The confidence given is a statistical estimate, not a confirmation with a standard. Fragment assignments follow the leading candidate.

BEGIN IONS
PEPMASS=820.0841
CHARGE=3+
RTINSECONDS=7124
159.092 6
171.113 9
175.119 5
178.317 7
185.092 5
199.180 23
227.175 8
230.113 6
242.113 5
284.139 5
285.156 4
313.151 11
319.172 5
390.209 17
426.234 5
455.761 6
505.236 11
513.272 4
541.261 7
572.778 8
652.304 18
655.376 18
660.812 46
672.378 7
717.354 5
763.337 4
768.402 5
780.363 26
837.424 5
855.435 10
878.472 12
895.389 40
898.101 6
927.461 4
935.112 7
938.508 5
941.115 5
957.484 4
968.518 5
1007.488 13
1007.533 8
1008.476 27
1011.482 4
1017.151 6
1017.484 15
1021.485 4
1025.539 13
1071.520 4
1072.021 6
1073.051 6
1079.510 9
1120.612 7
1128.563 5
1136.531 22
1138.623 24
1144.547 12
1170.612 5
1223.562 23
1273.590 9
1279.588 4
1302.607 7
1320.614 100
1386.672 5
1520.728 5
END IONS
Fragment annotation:
175.119  y1 +R
319.172  y3 +SG
390.209  y4 +A
505.236  y5 +D
652.304  y6 +F
780.363  y7 +Q
895.389  y8 +D
1008.476  y9 +L
1079.510  y10 +A
1136.531  y11 +G
1223.562  y12 +S
1320.614  y13 +P
660.812  y13^2+
717.354  y14^2+ +L
1520.728  y15 +S
171.113  b2 +AV
655.376  b6
938.508  b8 +PW
1025.539  b9 +S
513.272  b9^2+
1138.623  b10 +L
763.337  y7-NH3
1302.607  y13-H2O
1007.533  b9-H2O
1120.612  b10-H2O
185.092  PS internal
242.113  PSG internal
284.139  PW internal
313.151  PSGA internal
426.234  PSGAL internal
541.261  PSGALD internal
159.092  imm(W)
Suggested sequence: AVLKDQPWSLPSGALDQFDASGR (prob. 99%)
Modifications: none
Chemical formula: C109H168N30O35
Precursor error: +0.7 ppm
Backbone bonds with an ion: 16 of 22
Stretches of unproven order: A1-V2, L3-Q6, P7-W8, S21-G22

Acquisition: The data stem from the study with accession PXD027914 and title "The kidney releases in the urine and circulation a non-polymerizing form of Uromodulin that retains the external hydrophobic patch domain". Conditions of this sample: organism: Homo sapiens; method: Orbitrap Fusion Lumos, trypsin digest, EThcD. Protease: trypsin. MS2 fragmentation method: HCD.